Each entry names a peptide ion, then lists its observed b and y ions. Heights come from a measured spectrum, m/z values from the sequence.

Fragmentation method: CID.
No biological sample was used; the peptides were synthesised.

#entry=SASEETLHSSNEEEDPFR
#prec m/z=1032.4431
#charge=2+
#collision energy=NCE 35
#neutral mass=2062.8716
322.19 <1%> y2
375.15 <1%> b4
419.24 <100%> y3
504.19 <2%> b5
534.27 <11%> y4
572.25 <1%> b11 2+
605.24 <3%> b6
605.25 <3%> y10 2+
636.77 <1%> b12 2+
663.31 <9%> y5
673.78 <8%> y11 2+
701.29 <3%> b13 2+
718.33 <4%> b7
730.33 <2%> y12 2+
765.81 <1%> b14 2+
780.85 <8%> y13 2+
792.35 <15%> y6
823.33 <1%> b15 2+
845.37 <9%> y14 2+
855.38 <40%> b8
909.89 <7%> y15 2+
921.39 <6%> y7
942.42 <19%> b9
945.39 <1%> b17 2+
953.41 <17%> y16 2+
988.93 <4%> y17 2+
1035.44 <1%> y8
1122.47 <36%> y9
1143.49 <6%> b11
1209.50 <100%> y10
1272.53 <10%> b12
1346.56 <93%> y11
1401.58 <10%> b13
1459.64 <18%> y12
1530.62 <12%> b14
1560.69 <9%> y13
1645.65 <87%> b15
1689.74 <1%> y14
1742.70 <1%> b16
1818.78 <1%> y15
1889.77 <3%> b17
1905.81 <1%> y16

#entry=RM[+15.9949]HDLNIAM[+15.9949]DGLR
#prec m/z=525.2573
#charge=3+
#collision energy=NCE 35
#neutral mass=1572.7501
173.12 <1%> y3 2+
175.12 <3%> y1
221.10 <2%> b3 2+
230.63 <1%> y4 2+
278.62 <25%> b4 2+
288.20 <2%> y2
304.14 <5%> b2
304.15 <5%> y5 2+
335.16 <22%> b5 2+
339.67 <10%> y6 2+
345.22 <16%> y3
392.18 <88%> b6 2+
396.21 <9%> y7 2+
441.20 <7%> b3
448.72 <61%> b7 2+
453.23 <6%> y8 2+
460.25 <18%> y4
484.24 <46%> b8 2+
509.77 <11%> y9 2+
556.23 <16%> b4
557.76 <10%> b9 2+
567.28 <1%> y10 2+
607.29 <56%> y5
615.27 <15%> b10 2+
669.31 <15%> b5
678.32 <100%> y6
700.33 <4%> b12 2+
709.33 <1%> y12 2+
783.36 <16%> b6
791.41 <18%> y7
896.44 <6%> b7
905.45 <18%> y8
967.48 <1%> b8
1018.53 <1%> y9
1133.56 <1%> y10
1229.54 <1%> b10

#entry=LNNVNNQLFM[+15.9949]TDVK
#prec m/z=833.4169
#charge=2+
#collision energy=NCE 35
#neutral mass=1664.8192
228.13 <1%> b2
246.18 <7%> y2
342.18 <11%> b3
361.21 <9%> y3
435.23 <1%> y7 2+
441.25 <19%> b4
462.26 <25%> y4
499.25 <1%> y8 2+
555.29 <8%> b5
556.28 <3%> y9 2+
609.29 <51%> y5
613.30 <5%> y10 2+
662.83 <2%> y11 2+
669.33 <8%> b6
719.85 <32%> y12 2+
756.36 <84%> y6
776.87 <8%> y13 2+
797.39 <9%> b7
869.44 <56%> y7
910.47 <14%> b8
997.50 <23%> y8
1057.54 <11%> b9
1111.55 <42%> y9
1204.58 <10%> b10
1225.59 <100%> y10
1305.63 <5%> b11
1324.66 <18%> y11
1420.65 <17%> b12
1438.70 <6%> y12
1519.72 <9%> b13

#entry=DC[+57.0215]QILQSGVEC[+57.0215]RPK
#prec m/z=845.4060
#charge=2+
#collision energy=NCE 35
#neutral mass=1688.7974
244.17 <2%> y2
276.06 <10%> b2
400.27 <5%> y3
404.12 <28%> b3
423.22 <1%> y7 2+
517.21 <32%> b4
560.30 <39%> y4
587.31 <5%> y10 2+
630.29 <19%> b5
643.85 <7%> y11 2+
689.34 <35%> y5
707.88 <9%> y12 2+
723.83 <4%> b12 2+
758.35 <6%> b6
772.35 <4%> b13 2+
787.89 <100%> y13 2+
788.41 <100%> y6
902.40 <1%> b8
932.46 <72%> y8
1001.47 <6%> b9
1060.52 <54%> y9
1130.51 <5%> b10
1173.60 <56%> y10
1286.69 <13%> y11
1290.55 <1%> b11
1414.75 <3%> y12
1446.65 <13%> b12
1543.70 <1%> b13

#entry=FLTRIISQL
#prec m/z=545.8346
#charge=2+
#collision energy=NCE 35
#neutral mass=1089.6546
260.16 <6%> y2
261.16 <8%> b2
316.20 <1%> b5 2+
347.19 <44%> y3
362.21 <1%> b3
365.23 <1%> y6 2+
372.74 <1%> b6 2+
415.76 <5%> y7 2+
416.26 <2%> b7 2+
460.28 <6%> y4
480.29 <36%> b8 2+
518.31 <8%> b4
573.36 <2%> y5
631.39 <10%> b5
729.46 <2%> y6
744.48 <100%> b6
830.51 <21%> y7
831.51 <22%> b7
943.59 <1%> y8
959.57 <12%> b8

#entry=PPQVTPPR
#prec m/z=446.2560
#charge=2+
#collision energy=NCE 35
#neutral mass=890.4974
175.12 <2%> y1
195.11 <3%> b2
235.64 <1%> y4 2+
272.17 <3%> y2
285.17 <1%> y5 2+
323.17 <5%> b3
349.20 <2%> y6 2+
369.22 <20%> y3
397.73 <100%> y7 2+
422.24 <7%> b4
470.27 <23%> y4
523.29 <7%> b5
569.34 <29%> y5
620.34 <1%> b6
697.40 <14%> y6
717.39 <1%> b7
794.45 <10%> y7

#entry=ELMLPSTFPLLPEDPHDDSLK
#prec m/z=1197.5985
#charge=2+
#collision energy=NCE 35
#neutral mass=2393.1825
347.23 <1%> y3
374.17 <1%> b3
462.26 <1%> y4
487.26 <1%> b4
577.28 <2%> y5
584.31 <1%> b5
633.30 <1%> y11 2+
671.34 <1%> b6
714.34 <1%> y6
738.37 <3%> y13 2+
772.39 <2%> b7
811.39 <45%> y7
862.43 <1%> y15 2+
905.95 <1%> y16 2+
909.46 <1%> b16 2+
919.46 <9%> b8
926.42 <4%> y8
954.47 <32%> y17 2+
1011.01 <10%> y18 2+
1016.51 <1%> b9
1024.49 <1%> b18 2+
1055.46 <1%> y9
1068.00 <1%> b19 2+
1076.54 <3%> y19 2+
1124.55 <1%> b20 2+
1129.60 <6%> b10
1152.52 <100%> y10
1242.68 <15%> b11
1265.60 <9%> y11
1339.73 <1%> b12
1378.68 <2%> y12
1468.78 <1%> b13
1475.74 <49%> y13
1583.80 <5%> b14
1622.81 <8%> y14
1723.85 <2%> y15
1810.89 <1%> y16
1817.91 <1%> b16
1907.94 <12%> y17
1932.94 <1%> b17